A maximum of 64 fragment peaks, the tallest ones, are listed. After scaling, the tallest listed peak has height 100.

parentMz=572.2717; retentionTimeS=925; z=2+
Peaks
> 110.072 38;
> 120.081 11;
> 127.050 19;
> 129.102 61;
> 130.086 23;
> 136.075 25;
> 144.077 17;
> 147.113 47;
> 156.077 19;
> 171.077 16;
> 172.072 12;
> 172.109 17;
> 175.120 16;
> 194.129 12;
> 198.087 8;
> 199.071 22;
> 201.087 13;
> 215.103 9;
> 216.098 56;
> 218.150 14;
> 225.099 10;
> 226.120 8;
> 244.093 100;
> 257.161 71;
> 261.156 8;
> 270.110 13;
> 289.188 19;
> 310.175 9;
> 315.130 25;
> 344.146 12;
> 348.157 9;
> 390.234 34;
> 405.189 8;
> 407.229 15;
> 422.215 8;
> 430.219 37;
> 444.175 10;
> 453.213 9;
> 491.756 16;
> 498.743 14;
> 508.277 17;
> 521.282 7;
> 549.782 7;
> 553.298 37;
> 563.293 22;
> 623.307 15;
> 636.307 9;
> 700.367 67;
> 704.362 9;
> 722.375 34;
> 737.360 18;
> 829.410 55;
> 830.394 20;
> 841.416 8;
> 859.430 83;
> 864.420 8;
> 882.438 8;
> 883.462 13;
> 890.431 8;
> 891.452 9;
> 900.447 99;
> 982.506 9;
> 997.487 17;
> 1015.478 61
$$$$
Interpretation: [Carbamidomethyl]-ADAEFYTAAK (confidence 0.85)
Formula: C51H74N12O18 | Bond coverage: 9 of 9 | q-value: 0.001 | Neutral mass: 1142.529 Da | Order not shown by the fragments: none
Interpreted peaks: imm F at 120.08, y1-H2O at 129.10, y1-NH3 at 130.09, imm Y at 136.08, y1 at 147.11, int. AE at 201.09, a2 at 216.10, y2 at 218.15, b2 at 244.09, y3 at 289.19, b3 at 315.13, int. AEF at 348.16, y4 at 390.23, b4 at 444.18, y5 at 553.30, y6 at 700.37, y7 at 829.41, y8-H2O at 882.44, y8 at 900.45, y9 at 1015.48

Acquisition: The analysed material came from Scophthalmus maximus. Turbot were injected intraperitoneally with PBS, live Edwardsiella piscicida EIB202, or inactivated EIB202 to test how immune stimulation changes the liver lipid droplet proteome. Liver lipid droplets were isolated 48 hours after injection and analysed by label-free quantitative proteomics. Conditions of this sample: material: liver lipid droplets; time: 48 hours post-injection; treatment: PBS injection (control). Protein digestion was performed with trypsin. The mass spectrometer used was Q Exactive HF, with HCD as the fragmentation method.